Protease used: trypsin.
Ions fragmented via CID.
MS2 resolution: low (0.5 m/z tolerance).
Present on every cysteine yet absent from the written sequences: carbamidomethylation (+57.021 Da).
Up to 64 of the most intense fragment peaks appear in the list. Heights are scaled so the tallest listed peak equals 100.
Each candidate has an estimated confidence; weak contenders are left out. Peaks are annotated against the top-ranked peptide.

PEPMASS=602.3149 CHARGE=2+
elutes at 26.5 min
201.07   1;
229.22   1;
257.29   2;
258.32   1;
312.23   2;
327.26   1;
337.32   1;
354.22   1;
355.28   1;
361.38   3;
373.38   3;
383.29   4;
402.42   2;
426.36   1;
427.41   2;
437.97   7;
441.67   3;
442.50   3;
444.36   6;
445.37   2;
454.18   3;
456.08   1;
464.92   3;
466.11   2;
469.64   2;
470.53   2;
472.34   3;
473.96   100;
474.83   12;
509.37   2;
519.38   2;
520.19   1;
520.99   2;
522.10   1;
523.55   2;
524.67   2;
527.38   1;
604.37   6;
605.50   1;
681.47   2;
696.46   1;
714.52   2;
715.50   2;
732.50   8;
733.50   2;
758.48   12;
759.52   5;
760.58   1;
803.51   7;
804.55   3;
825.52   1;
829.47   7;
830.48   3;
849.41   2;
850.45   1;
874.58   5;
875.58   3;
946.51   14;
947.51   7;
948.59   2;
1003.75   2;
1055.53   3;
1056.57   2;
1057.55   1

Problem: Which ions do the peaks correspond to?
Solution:
361.38  y3
604.37  y5
732.50  y6
803.51  y7
874.58  y8
437.97  y8^2
715.50  y6-17
312.23  b3-18
383.29  b4-18
454.18  b5-18
373.38  a4
444.36  a5
605.50  y5 M+1
733.50  y6 M+1
804.55  y7 M+1
875.58  y8 M+1

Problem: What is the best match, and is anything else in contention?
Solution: EAEAAKNETLK
Confidence: near certain, 99%

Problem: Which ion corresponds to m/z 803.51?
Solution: That's y7 at m/z 803.51, in other words the last 7 residues (AKNETLK), charge 1+.

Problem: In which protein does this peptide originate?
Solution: Uncharacterized protein (B9G79_05810, A0A1Z3N6P8, Bdellovibrio bacteriovorus), residues 185 to 195.

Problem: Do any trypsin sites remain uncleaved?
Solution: 1 in total, after K6.

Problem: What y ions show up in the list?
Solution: y3, y5, y6, y7 and y8.